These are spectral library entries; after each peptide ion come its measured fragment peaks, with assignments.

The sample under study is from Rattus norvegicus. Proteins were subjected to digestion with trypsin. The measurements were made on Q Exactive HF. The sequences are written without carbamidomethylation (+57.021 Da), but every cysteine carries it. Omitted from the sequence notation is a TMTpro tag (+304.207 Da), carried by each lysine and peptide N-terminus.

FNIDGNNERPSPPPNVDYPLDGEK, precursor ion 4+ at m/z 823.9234
2168.066(100) b17
962.547(60) y6
1548.771(59) b11
752.410(40) y4
637.383(36) y3
1953.971(35) b15
1530.757(33) b11-H2O
136.075(33) immonium Y
451.319(21) y1
183.149(18) internal-PL-CO
2331.129(16) b18
865.494(15) y5
1364.686(15) b9
794.436(15) b4
566.325(13) b2
326.171(12) internal-PLD
2150.042(11) b17-H2O
1520.776(11) a11
2053.040(10) b16
1857.892(9)
1125.610(8) y7
580.362(7) y2
523.251(7) internal-PPNVD
2303.136(7) a18
1583.824(7)
679.409(7) b3
944.536(6) y6-H2O
1742.877(6) b13
211.144(6) internal-PL
1374.638(6)
1615.815(6)
452.282(6) b1
1513.735(5)
1936.949(5) b15-NH3
1627.810(4) b12-H2O
2025.046(4) a16
230.170(3)
305.214(3) intact tag
1346.667(3) b9-H2O
734.400(3) y4-H2O
Probability: 0.99

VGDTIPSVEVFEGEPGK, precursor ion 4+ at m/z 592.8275
605.394(100) y3
120.081(87) immonium F
451.320(64) y1
677.379(58) b4
110.071(50)
776.380(48)
763.465(44)
508.341(42) y2
136.076(38)
758.438(31)
576.330(27) b3
670.385(24)
305.215(23) intact tag
1030.572(22)
1581.921(22)
323.225(22)
413.203(22) internal-PSVE
440.283(18)
748.385(18)
461.304(17) b2
790.462(17) b5
246.156(16)
475.320(16)
677.312(16)
552.368(16)
889.465(15)
659.372(15) b4-H2O
533.325(15)
792.466(15)
706.406(15)
230.170(15)
404.283(14) b1
183.149(14)
1025.560(14)
418.299(13)
1235.726(13)
793.459(12)
348.256(12)
746.436(12)
817.451(12)
Probability: 0.99

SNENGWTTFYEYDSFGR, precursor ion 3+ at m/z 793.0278
808.383(100)
120.081(71) immonium F
806.397(69) b5
159.092(57) immonium W
1036.437(52) y8
1070.479(46)
1240.547(42)
404.283(33)
955.451(30)
873.374(30) y7
744.331(27) y6
466.241(27) y4
1183.506(24) y9
564.313(23)
693.357(23)
1284.554(21) y10
1385.601(20) y11
1585.763(20)
136.076(19) immonium Y
323.225(19)
749.375(18) b4
1321.724(18)
110.071(18)
662.387(18)
451.320(17)
1171.526(17)
1222.534(16)
947.454(16)
964.476(15) a6
992.474(14) b6
228.134(14)
635.332(14) b3
305.214(13) intact tag
175.119(12) y1
946.454(11)
1258.559(11)
230.170(11)
263.103(10)
1153.513(10)
710.368(10)
Probability: 0.99